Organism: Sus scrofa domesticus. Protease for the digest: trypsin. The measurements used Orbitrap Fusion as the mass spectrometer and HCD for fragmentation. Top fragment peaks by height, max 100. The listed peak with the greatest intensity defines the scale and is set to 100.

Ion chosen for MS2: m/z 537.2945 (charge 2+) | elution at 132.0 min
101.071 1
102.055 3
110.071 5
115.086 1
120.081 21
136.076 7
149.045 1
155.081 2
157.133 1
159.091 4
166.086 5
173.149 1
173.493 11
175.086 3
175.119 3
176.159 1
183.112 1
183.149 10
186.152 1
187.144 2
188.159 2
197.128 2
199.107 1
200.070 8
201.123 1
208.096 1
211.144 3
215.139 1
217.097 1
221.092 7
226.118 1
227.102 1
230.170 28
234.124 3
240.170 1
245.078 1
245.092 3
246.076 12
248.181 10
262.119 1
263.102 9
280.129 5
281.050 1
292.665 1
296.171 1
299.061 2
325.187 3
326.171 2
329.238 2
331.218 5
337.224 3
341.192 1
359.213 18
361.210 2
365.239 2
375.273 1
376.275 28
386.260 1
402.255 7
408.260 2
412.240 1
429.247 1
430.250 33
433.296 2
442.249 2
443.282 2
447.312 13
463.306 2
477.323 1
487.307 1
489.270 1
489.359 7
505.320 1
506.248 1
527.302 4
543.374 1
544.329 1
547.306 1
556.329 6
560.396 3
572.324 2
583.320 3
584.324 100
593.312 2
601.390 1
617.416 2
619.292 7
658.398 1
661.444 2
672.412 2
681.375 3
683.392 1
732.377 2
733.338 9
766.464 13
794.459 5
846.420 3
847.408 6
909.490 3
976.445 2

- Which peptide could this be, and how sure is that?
  (tmt)-EAPGPINF
Confidence: confident

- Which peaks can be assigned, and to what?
  166.086: y1 +F
280.129: y2 +N
359.213: b1 +(tmt)-E
430.250: b2 +A
527.302: b3 +P
584.324: b4 +G
681.375: b5 +P
794.459: b6 +I
262.119: y2-H2O
263.102: y2-NH3
412.240: b2-H2O
331.218: a1
402.255: a2
556.329: a4
766.464: a6
155.081: internal-PG
183.149: internal-PI-CO
211.144: internal-PI
226.118: internal-APG
325.187: internal-PIN
102.055: Imm-E
120.081: Imm-F
230.170: whole tag